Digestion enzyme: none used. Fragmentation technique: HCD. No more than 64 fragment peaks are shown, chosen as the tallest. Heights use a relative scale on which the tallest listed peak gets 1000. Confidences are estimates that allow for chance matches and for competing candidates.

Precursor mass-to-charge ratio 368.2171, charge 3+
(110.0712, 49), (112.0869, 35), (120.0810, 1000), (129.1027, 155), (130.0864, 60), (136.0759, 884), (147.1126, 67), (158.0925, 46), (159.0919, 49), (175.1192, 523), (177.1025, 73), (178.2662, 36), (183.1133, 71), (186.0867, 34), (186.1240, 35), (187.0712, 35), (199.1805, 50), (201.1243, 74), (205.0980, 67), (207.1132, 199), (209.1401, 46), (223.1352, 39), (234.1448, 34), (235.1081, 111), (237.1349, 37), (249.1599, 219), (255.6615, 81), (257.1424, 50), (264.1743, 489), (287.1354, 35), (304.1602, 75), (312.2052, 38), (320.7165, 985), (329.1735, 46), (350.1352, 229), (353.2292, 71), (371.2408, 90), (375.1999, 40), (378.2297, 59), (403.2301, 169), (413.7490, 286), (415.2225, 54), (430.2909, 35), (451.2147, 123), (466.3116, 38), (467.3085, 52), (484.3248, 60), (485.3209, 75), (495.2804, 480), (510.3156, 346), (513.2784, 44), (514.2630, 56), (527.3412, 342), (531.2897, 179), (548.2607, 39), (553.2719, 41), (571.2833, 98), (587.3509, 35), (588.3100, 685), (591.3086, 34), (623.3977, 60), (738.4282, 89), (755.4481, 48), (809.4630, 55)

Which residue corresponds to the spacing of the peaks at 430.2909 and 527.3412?
Here the gap is 97.0503, a match for proline (P) with its residue mass of 97.0528.

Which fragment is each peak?
m/z 175.1192: y1
m/z 430.2909: y3
m/z 527.3412: y4
m/z 264.1743: y4^2+
m/z 320.7165: y5^2+
m/z 755.4481: y6
m/z 378.2297: y6^2+
m/z 413.7490: y7^2+
m/z 495.2804: y8^2+
m/z 158.0925: y1-17
m/z 510.3156: y4-17
m/z 255.6615: y4-17^2+
m/z 623.3977: y5-17
m/z 312.2052: y5-17^2+
m/z 738.4282: y6-17
m/z 809.4630: y7-17
m/z 249.1599: a2
m/z 187.0712: int(AD)
m/z 207.1132: int(YA-28)
m/z 235.1081: int(YA)
m/z 350.1352: int(YAD)
m/z 353.2292: int(PVR)
m/z 466.3116: int(IPVR)
m/z 112.0869: immonium R-17
m/z 136.0759: immonium Y

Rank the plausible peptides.
IYADIPVRR
Certainty: 99%

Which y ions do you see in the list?
y1, y3, y4, y5, y6, y7 and y8.